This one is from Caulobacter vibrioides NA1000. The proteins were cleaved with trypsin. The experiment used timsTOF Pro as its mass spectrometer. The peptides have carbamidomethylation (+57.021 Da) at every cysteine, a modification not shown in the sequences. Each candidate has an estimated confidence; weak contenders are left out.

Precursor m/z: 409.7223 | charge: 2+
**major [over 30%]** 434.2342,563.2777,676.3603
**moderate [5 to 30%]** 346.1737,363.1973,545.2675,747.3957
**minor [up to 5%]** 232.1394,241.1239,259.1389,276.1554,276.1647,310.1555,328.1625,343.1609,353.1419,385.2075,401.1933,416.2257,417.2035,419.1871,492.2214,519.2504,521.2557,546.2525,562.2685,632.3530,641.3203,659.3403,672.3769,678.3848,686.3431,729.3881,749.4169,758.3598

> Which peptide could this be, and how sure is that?
AALEASTR
P(correct): 95%

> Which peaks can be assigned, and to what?
y2-NH3 259.1389 | y2 276.1647 | y3-NH3 346.1737 | y3 363.1973 | b4 385.2075 | y4-H2O 416.2257 | y4-NH3 417.2035 | y4 434.2342 | y5-H2O 545.2675 | y5-NH3 546.2525 | y5 563.2777 | y6-NH3 659.3403 | y6 676.3603 | y7-H2O 729.3881 | y7 747.3957